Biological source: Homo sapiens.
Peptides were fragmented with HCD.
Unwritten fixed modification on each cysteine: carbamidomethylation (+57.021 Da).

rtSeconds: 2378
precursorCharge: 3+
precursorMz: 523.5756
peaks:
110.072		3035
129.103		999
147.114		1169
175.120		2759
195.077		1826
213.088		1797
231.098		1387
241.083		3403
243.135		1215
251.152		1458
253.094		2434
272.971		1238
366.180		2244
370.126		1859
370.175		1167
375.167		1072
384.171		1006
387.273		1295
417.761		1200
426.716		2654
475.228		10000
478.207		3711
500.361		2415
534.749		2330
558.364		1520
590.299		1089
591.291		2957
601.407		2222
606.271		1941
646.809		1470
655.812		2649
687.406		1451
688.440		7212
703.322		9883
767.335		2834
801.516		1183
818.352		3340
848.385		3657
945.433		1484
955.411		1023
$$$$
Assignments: 175.120 y1+, 475.228 y4+, 606.271 y5+, 703.322 y6+, 818.352 y7+, 955.411 y8+, 478.207 y8++, 534.749 y9++, 591.291 y10++, 655.812 y11++, 646.809 y11-H2O++, 241.083 b2-H2O+, 370.126 b3-H2O+, 848.385 b7-H2O+, 945.433 b8-H2O+, 231.098 a2+, 213.088 DP internal, 243.135 EL internal, 251.152 LH internal, 253.094 HD internal, 366.180 LHD internal, 110.072 immonium H
Rank 1: EEELLHDPMGQDR (99%)
Modifications: none; Calculated mass: 1567.6937 Da; Error: +7.2 ppm; Species: Homo sapiens; Observed mass: 1567.705 Da; Order taken from the database: G10-D12